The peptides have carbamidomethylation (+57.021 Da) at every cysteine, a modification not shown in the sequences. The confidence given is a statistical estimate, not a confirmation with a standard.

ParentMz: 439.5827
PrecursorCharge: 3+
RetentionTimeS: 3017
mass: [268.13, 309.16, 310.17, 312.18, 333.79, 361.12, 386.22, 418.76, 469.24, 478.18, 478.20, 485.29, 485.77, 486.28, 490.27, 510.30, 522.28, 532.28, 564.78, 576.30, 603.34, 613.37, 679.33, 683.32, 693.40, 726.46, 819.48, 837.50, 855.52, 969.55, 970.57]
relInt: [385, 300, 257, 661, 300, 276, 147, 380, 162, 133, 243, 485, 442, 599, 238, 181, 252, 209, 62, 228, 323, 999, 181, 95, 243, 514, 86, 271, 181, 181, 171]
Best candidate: ISFDQIKPNVR
Reliability: near certain
PTMs: none
Chemical formula: C59H97N17O17
Error: +1.1 ppm
Intensity explained: 32%
Precursor neutral mass: 1315.726 Da
Ions assigned:
m/z 478.20: internal-SFDQ
m/z 485.29: y4
m/z 522.28: b9^2
m/z 613.37: y5
m/z 726.46: y6
m/z 837.50: y7-17
m/z 969.55: y8

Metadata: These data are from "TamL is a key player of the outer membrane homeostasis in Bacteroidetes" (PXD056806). Species of origin: Flavobacterium johnsoniae. Recorded for this sample: medium: CYE medium. The peptides come from proteins digested with trypsin. Instrument | timsTOF Pro.